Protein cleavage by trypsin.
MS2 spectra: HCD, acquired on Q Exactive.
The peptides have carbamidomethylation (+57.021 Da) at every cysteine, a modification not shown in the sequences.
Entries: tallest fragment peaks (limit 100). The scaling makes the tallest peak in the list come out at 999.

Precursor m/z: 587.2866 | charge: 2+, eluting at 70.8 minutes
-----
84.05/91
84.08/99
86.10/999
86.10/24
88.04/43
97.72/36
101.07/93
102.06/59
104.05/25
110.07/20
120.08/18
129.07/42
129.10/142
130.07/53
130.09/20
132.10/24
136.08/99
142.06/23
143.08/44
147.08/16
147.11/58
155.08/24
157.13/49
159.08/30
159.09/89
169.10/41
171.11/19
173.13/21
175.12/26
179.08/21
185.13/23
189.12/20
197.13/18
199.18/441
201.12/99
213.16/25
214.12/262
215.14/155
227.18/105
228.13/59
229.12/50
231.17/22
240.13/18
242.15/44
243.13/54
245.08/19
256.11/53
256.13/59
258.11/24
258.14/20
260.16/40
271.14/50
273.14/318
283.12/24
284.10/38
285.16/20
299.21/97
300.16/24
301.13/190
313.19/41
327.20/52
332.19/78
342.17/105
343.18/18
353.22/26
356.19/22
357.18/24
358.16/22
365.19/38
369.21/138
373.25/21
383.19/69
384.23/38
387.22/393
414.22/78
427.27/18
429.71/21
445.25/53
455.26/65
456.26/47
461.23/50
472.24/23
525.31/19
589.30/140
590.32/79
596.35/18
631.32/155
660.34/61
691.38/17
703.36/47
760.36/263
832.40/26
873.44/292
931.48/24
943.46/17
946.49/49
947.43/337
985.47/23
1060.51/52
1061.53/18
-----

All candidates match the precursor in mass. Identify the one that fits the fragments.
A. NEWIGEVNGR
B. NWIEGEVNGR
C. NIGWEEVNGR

Answer: B

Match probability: 0.90
What each peak is:
175.12: y1
445.25: y4
631.32: y6
760.36: y7
873.44: y8
301.13: b2
414.22: b3
283.12: b2-18
284.10: b2-17
273.14: a2
271.14: internal VNG
300.16: internal IEG
84.05: imm(E-18)
86.10: imm(L/I)
102.06: imm(E)
159.09: imm(W)